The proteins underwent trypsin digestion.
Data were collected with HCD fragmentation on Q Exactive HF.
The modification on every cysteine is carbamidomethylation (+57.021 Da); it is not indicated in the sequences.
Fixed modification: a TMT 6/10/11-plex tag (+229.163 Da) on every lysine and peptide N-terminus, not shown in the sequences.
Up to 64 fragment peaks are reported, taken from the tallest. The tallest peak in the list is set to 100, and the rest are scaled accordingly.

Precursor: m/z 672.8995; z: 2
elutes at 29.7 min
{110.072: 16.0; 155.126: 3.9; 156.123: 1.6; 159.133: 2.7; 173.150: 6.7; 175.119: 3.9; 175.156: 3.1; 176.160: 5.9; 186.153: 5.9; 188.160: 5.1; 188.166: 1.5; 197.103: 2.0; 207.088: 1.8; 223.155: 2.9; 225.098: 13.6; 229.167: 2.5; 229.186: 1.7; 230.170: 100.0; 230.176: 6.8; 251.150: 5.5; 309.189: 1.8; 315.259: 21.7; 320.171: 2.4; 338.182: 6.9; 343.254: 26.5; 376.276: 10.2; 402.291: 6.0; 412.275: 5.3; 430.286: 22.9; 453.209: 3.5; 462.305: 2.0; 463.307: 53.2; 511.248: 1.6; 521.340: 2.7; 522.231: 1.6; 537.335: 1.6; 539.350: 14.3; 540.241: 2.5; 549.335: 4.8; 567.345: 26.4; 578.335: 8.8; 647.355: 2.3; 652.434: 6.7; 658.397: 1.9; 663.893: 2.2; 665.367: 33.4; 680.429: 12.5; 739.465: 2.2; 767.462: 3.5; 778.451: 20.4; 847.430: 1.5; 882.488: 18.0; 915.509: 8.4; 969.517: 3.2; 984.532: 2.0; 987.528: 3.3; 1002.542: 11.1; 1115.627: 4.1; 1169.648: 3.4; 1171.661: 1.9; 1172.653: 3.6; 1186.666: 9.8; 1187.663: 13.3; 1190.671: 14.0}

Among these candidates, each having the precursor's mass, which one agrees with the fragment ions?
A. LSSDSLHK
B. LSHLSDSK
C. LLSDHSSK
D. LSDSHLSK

B. Count of matched b and y ions: 6 for A, 14 for B, 7 for C and 8 for D.

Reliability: 99%
Peaks accounted for:
- immonium H, 110.072
- internal-SH-CO, 197.103
- internal-SH-H2O, 207.088
- internal-HL-CO, 223.155
- internal-SH, 225.098
- intact tag, 230.170
- internal-HL, 251.150
- a1, 315.259
- internal-SHL-H2O, 320.171
- internal-SHL, 338.182
- b1, 343.254
- y1, 376.276
- a2, 402.291
- b2-H2O, 412.275
- b2, 430.286
- internal-HLSD, 453.209
- y2, 463.307
- a3, 539.350
- b3-H2O, 549.335
- b3, 567.345
- y3, 578.335
- y4-H2O, 647.355
- a4, 652.434
- p-H2O++, 663.893
- y4, 665.367
- b4, 680.429
- a5, 739.465
- b5, 767.462
- y5, 778.451
- b6, 882.488
- y6, 915.509
- b7, 969.517
- y7-H2O, 984.532
- y7, 1002.542